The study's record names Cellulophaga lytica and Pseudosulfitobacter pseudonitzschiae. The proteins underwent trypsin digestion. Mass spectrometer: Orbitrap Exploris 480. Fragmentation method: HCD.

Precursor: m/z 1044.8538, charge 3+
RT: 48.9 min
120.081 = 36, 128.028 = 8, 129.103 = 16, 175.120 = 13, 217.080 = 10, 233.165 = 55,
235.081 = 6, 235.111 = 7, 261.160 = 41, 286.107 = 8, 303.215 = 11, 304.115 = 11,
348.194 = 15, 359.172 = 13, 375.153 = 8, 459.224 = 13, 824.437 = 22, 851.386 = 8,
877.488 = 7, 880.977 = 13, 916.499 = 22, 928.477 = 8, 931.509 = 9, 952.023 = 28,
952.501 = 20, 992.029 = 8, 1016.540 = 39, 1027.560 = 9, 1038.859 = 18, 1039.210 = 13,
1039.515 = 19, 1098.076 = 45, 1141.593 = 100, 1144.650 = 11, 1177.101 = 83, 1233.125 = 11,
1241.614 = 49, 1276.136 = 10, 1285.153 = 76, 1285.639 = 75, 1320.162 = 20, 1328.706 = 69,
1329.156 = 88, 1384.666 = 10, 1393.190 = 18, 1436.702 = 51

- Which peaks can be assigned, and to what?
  [(1141.59, "y20++"), (1177.10, "y21++"), (1285.15, "y23++"), (233.17, "a2"), (1436.70, "y26++"), (1241.61, "y22++"), (1098.08, "y19++"), (261.16, "b2"), (1016.54, "y18++"), (120.08, "immonium F"), (952.02, "y17++"), (916.50, "y16++"), (824.44, "y14++"), (1320.16, "y24-NH3++"), (1038.86, "precursor-H2O+++"), (1393.19, "y25++"), (348.19, "b3"), (175.12, "y1"), (459.22, "b4-H2O"), (880.98, "y15++"), (1144.65, "y9"), (1233.13, "y22-NH3++"), (303.22, "y2"), (304.12, "internal SES"), (1384.67, "y25-NH3++"), (1276.14, "y23-H2O++"), (286.11, "internal SES-H2O"), (375.15, "internal SSEA"), (851.39, "b8"), (235.11, "internal FS")]

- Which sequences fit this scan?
  #1 LFSESSEASYEAAITSSIDDLSRQLEKR (confident, 99%)

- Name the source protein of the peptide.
  Ribosomal subunit interface protein (Celly_2921, F0RC74, Cellulophaga lytica), residues 66 to 93.

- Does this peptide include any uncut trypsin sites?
  After R23 and K27; 2 in total.

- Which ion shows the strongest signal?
  The ion observed at m/z 1141.593 is y20++. It represents the last 20 residues (SYEAAITSSIDDLSRQLEKR), charge 2+.

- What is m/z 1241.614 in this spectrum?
  mz=1241.614; ion=y22++; description=the last 22 residues (EASYEAAITSSIDDLSRQLEKR), charge 2+